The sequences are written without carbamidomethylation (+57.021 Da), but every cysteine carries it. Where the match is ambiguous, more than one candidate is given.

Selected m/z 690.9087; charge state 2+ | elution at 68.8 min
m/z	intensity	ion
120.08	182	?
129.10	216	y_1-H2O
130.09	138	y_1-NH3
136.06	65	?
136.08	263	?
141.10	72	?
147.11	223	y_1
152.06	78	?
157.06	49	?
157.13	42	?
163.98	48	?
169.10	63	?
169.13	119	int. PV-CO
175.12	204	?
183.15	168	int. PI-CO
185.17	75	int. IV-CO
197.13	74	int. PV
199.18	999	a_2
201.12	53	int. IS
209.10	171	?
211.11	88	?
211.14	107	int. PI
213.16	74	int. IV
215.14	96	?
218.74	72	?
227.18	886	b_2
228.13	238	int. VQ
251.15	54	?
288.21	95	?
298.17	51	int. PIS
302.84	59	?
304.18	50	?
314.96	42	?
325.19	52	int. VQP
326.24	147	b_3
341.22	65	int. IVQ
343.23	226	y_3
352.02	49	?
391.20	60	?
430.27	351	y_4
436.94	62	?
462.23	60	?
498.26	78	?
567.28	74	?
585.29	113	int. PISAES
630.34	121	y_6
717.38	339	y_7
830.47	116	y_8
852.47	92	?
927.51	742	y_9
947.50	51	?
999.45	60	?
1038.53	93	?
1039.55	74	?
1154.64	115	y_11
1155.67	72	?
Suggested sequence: IIVQPISAESPVK (firm)
Mods: none | Chemical formula: C63H109N15O19 | Cleavages seen: 9 of 12 | Protein match: Amidohydrolase/metallopeptidase (PMI0287, B4EUM2) | Organism: Proteus mirabilis | Neutral mass: 1379.803 Da | Residues the ladder does not order: A8-E9, P11-V12

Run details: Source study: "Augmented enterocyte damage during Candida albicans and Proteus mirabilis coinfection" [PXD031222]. Species listed for the study: Candida albicans and Proteus mirabilis HI4320. Sample conditions: strain: HI4320; medium: KBM cell culture medium; treatment: none (unconditioned medium); time: 5 h. Digest: trypsin. The peptides were measured on Q Exactive HF.